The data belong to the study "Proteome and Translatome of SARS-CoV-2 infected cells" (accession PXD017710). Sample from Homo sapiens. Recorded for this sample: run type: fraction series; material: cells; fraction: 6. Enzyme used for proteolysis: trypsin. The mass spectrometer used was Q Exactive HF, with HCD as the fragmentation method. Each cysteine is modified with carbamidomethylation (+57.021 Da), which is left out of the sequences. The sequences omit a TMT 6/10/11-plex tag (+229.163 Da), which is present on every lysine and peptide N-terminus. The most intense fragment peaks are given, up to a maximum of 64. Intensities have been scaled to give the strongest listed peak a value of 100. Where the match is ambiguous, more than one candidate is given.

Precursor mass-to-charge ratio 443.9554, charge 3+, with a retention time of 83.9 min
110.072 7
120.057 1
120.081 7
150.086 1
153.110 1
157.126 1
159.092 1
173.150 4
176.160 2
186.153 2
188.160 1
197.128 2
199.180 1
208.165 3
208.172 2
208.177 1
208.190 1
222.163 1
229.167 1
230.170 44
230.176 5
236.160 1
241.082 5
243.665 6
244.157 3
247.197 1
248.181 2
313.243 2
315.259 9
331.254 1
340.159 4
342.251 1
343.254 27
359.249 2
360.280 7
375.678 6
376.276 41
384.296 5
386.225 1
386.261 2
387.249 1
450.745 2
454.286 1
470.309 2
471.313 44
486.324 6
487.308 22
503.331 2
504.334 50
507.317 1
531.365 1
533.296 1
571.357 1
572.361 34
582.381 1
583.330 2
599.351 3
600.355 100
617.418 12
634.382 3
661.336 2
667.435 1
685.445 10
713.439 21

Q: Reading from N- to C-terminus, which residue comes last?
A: K, lysine.

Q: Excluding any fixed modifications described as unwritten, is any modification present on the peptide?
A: Nope.

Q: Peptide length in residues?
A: It contains 7 residues.

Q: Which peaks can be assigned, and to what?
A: 376.276 (y1+), 504.334 (y2+), 617.418 (y3+), 343.254 (b1+), 471.313 (b2+), 600.355 (b3+), 713.439 (b4+), 359.249 (y1-NH3+), 486.324 (y2-H2O+), 487.308 (y2-NH3+), 244.157 (y2-NH3++), 454.286 (b2-NH3+), 583.330 (b3-NH3+), 315.259 (a1+), 572.361 (a3+), 685.445 (a4+), 230.170 (cleaved tag)

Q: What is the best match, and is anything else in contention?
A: {"LQELIQK": 0.99}

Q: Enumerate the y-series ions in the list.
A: y1, y2 and y3.